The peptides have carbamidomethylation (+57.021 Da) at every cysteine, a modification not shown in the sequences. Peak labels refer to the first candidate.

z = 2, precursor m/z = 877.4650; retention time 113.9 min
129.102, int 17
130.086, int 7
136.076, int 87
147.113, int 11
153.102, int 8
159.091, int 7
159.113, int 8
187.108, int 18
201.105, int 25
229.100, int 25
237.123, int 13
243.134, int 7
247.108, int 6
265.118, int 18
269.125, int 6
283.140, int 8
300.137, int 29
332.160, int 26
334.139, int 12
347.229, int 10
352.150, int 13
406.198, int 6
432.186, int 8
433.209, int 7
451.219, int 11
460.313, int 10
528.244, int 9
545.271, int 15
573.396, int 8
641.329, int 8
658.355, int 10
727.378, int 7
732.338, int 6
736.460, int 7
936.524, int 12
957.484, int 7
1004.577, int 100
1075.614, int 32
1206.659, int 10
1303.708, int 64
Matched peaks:
- y1 +K, 147.113
- y3 +SI, 347.229
- y4 +I, 460.313
- y5 +L, 573.396
- y6 +Y, 736.460
- y9 +PGN, 1004.577
- y10 +A, 1075.614
- y11 +M, 1206.659
- y12 +P, 1303.708
- b2 +VS, 187.108
- b4 +YT, 451.219
- y1-H2O, 129.102
- y1-NH3, 130.086
- b3-H2O, 332.160
- b4-H2O, 433.209
- b7-H2O, 732.338
- a2, 159.113
- int(PM-CO), 201.105
- int(PM), 229.100
- int(YT-CO), 237.123
- int(YT-H2O), 247.108
- int(YT), 265.118
- int(PGN), 269.125
- int(PMA), 300.137
- int(SYT-H2O), 334.139
- int(SYT), 352.150
- int(PGNY), 432.186
- int(PGNYL), 545.271
- int(PGNYLI), 658.355
- immonium Y, 136.076
Best candidate: VSYTPMAPGNYLISIK
Conf.: confident, 99%
Chemical formula: C81H128N18O23S; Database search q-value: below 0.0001; Protein match: Filamin C, gamma b (actin binding protein 280) (LOC127374452, A0A8C4HEM5); Protein positions: 2649-2664; Measured neutral mass: 1752.915 Da

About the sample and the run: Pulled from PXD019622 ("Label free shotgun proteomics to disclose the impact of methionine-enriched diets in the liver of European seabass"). This sample is of Dicentrarchus labrax origin. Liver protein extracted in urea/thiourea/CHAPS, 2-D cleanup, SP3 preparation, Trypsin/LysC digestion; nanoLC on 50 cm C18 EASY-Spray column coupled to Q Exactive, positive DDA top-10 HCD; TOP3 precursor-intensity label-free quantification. Recorded for this sample: material: liver; time: 85 days of feeding. Digestion of the proteins employed trypsin. Data were collected on Q Exactive.